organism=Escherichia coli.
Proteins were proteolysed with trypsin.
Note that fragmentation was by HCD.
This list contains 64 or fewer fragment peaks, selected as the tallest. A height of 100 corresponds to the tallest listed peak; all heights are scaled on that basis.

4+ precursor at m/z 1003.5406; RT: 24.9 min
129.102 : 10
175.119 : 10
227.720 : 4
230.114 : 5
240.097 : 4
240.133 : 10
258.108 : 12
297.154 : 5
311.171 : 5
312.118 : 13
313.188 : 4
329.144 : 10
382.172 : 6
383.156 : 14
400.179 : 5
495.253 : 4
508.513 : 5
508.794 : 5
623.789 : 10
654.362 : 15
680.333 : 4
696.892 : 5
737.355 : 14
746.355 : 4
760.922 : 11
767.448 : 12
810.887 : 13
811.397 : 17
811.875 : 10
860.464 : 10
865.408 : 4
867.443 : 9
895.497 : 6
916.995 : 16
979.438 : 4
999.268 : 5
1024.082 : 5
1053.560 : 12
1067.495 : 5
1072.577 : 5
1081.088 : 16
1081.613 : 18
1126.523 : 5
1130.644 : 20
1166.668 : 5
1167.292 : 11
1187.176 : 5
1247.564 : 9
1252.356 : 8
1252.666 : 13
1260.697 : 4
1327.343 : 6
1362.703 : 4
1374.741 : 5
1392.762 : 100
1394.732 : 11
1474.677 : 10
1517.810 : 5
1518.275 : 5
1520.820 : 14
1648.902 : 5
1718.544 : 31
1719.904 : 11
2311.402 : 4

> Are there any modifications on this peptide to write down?
The answer is no.

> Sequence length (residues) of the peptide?
39 residues.

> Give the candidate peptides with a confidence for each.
{"QEAALGAGAAHSEALNFIVNTILAQKPELSAQLTAIGHR": 0.99}

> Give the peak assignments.
y1 175.119, a2 230.114, b2-H2O 240.097, b2 258.108, b3-NH3 312.118, internal-LAQ 313.188, b3 329.144, b4-H2O 382.172, b4-NH3 383.156, b4 400.179, b5-H2O 495.253, b14-H2O 2+ 623.789, y6 654.362, b8-H2O 680.333, y13 2+ 696.892, b16-H2O 2+ 737.355, b16 2+ 746.355, y14 2+ 760.922, y7 767.448, b17-H2O 2+ 810.887, b17-NH3 2+ 811.397, y16 2+ 860.464, b18-H2O 2+ 867.443, y8 895.497, precursor-NH3 4+ 999.268, y19 2+ 1024.082, y10 1053.560, y20-NH3 2+ 1072.577, y20 2+ 1081.088, y30 3+ 1081.613, y21 2+ 1130.644, y11 1166.668, y22 2+ 1187.176, b14-NH3 1247.564, y23 2+ 1260.697, y13-H2O 1374.741, y13 1392.762, b16-NH3 1474.677, y28 2+ 1517.810, y14 1520.820, y15 1648.902, y16 1719.904

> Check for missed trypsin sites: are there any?
Missed cleavages: none.

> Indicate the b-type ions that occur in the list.
b2, b3, b4 and b16.